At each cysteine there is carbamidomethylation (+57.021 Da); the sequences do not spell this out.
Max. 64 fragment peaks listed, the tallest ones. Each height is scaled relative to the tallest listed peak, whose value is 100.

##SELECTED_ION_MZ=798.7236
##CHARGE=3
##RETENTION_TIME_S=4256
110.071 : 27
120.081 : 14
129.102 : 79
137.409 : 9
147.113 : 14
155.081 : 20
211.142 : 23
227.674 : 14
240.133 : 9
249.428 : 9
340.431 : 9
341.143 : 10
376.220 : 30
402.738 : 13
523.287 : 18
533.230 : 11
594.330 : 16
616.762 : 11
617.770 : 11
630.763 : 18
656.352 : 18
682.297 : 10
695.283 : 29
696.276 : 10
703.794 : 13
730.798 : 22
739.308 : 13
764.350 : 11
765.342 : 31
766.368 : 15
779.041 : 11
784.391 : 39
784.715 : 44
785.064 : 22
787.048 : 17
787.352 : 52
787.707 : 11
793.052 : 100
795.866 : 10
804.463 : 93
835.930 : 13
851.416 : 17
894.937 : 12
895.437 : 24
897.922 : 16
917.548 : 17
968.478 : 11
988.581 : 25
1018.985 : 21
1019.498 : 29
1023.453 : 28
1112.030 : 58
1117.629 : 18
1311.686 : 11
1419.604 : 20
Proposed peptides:
- K(+43.01)GETFSCMVGHEALPLAFTQK [about even]
- (+43.01)-KGETFSCMVGHEALPLAFTQK [less likely]
These differ only in where the modification sits.
Precursor neutral mass: 2393.149 Da
Annotated peaks, taking the likeliest candidate: 147.113 -> y1, 376.220 -> y3, 523.287 -> y4, 594.330 -> y5, 804.463 -> y7, 402.738 -> y7++, 917.548 -> y8, 988.581 -> y9, 1117.629 -> y10, 1311.686 -> y12, 656.352 -> y12++, 851.416 -> y15++, 894.937 -> y16++, 968.478 -> y17++, 1018.985 -> y18++, 1112.030 -> y20++, 703.794 -> b12++, 739.308 -> b13++, 795.866 -> b14++, 129.102 -> y1-H2O, 341.143 -> b3-NH3, 533.230 -> b9-H2O++, 630.763 -> b11-NH3++, 695.283 -> b12-NH3++, 730.798 -> b13-NH3++, 787.352 -> b14-NH3++, 793.052 -> prec-NH3+++, 211.142 -> int. LP, 110.071 -> imm(H), 120.081 -> imm(F), 895.437 -> y16++ M+1

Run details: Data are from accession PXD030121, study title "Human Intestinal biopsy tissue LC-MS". The sample was sourced from Homo sapiens. Recorded for this sample: material: colon biopsy tissue; clinical group: severe ulcerative colitis; treatment: none (no infliximab history). Proteins were digested with trypsin. MS/MS on Orbitrap Exploris 480, fragmentation by HCD.